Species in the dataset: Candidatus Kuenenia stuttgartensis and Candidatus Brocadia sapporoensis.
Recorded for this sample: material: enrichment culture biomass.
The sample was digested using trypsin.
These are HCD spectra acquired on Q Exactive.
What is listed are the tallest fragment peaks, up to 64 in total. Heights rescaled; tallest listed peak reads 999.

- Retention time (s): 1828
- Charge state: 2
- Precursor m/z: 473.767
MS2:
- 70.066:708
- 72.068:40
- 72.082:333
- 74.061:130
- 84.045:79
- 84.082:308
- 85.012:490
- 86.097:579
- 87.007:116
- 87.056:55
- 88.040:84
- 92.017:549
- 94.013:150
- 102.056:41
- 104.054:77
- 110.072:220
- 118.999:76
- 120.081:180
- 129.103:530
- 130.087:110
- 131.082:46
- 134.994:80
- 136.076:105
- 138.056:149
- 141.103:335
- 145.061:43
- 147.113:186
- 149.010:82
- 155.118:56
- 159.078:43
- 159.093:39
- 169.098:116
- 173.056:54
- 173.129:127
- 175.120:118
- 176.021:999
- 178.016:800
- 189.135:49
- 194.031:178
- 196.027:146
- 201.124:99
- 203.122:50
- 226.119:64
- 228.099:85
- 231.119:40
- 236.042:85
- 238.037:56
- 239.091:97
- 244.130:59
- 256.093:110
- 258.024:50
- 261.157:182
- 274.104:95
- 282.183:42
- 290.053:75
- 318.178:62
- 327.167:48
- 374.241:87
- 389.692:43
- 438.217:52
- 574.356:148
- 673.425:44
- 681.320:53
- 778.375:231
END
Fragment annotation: 72.082 [V immonium], 74.061 [T immonium], 84.082 [K-NH3 immonium], 86.097 [L/I immonium], 87.056 [N immonium], 88.040 [a1], 129.103 [y1-H2O], 130.087 [y1-NH3], 145.061 [a2], 147.113 [y1], 173.056 [b2], 244.130 [y2-NH3], 256.093 [b3-H2O], 261.157 [y2], 274.104 [b3], 374.241 [y3], 574.356 [y5], 673.425 [y6]
Sequences that fit:
1. DGTVSIINK [0.99]
Formula: C40H71N11O15; Matched intensity: 30%; Backbone bonds with an ion: 6 of 8; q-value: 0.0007; Protein: Putative fructose-biphosphate aldolase (fba, Q1PYR9); Protein positions: 22-30; Organism: Kuenenia stuttgartiensis